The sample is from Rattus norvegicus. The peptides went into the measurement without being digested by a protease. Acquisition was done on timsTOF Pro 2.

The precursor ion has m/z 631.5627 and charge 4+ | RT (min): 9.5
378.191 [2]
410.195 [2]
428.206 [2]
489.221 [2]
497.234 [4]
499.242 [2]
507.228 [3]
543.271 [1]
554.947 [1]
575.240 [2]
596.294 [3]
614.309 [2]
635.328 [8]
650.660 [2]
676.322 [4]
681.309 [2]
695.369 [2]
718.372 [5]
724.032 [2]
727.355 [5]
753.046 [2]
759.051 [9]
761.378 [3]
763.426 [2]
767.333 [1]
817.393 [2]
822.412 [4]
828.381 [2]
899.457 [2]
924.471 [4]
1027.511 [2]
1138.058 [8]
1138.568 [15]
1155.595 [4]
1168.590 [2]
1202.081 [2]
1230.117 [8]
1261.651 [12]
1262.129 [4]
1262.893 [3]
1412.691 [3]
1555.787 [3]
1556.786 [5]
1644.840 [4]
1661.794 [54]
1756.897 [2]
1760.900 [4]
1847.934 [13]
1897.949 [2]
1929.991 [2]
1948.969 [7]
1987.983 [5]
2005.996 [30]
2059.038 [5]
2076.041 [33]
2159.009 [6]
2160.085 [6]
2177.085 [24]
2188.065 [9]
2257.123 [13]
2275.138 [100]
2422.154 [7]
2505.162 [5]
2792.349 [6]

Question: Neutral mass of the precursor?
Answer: Using (m/z − 1.00728) × 4, the mass is 2522.222 Da.

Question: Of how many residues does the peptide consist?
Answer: The peptide has 24 residues.

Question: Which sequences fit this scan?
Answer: TM[Oxidation]PTAGTSVPEERQSTAKKEKGSS (99%)

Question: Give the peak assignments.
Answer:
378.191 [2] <y(4)>
410.195 [2] <?>
428.206 [2] <int PTAGT>
489.221 [2] <y(5)-H2O>
497.234 [4] <?>
499.242 [2] <?>
507.228 [3] <y(5)>
543.271 [1] <?>
554.947 [1] <?>
575.240 [2] <b(6)>
596.294 [3] <?>
614.309 [2] <?>
635.328 [8] <y(6)>
650.660 [2] <?>
676.322 [4] <?>
681.309 [2] <?>
695.369 [2] <?>
718.372 [5] <y(13)++>
724.032 [2] <?>
727.355 [5] <?>
753.046 [2] <?>
759.051 [9] <y(22)+++>
761.378 [3] <?>
763.426 [2] <y(7)>
767.333 [1] <?>
817.393 [2] <?>
822.412 [4] <y(15)-H2O++>
828.381 [2] <?>
899.457 [2] <?>
924.471 [4] <y(17)++>
1027.511 [2] <?>
1138.058 [8] <y(22)++>
1138.568 [15] <y(22)++ isotope>
1155.595 [4] <?>
1168.590 [2] <?>
1202.081 [2] <?>
1230.117 [8] <?>
1261.651 [12] <?>
1262.129 [4] <?>
1262.893 [3] <?>
1412.691 [3] <?>
1555.787 [3] <?>
1556.786 [5] <?>
1644.840 [4] <?>
1661.794 [54] <?>
1756.897 [2] <?>
1760.900 [4] <y(16)>
1847.934 [13] <y(17)>
1897.949 [2] <?>
1929.991 [2] <?>
1948.969 [7] <y(18)>
1987.983 [5] <y(19)-H2O>
2005.996 [30] <y(19)>
2059.038 [5] <y(20)-H2O>
2076.041 [33] <?>
2159.009 [6] <?>
2160.085 [6] <y(21)-H2O>
2177.085 [24] <?>
2188.065 [9] <?>
2257.123 [13] <b(21)-NH3>
2275.138 [100] <y(22)>
2422.154 [7] <y(23)>
2505.162 [5] <?>
2792.349 [6] <?>

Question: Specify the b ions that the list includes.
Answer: b6.

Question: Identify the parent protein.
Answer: Diacylglycerol kinase beta (Dgkb, P49621), residues 377 to 400 (shared; other genes: 1).

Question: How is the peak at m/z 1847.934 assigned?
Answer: It is y(17) at m/z 1847.934: the last 17 residues (SVPEERQSTAKKEKGSS), charge 1+.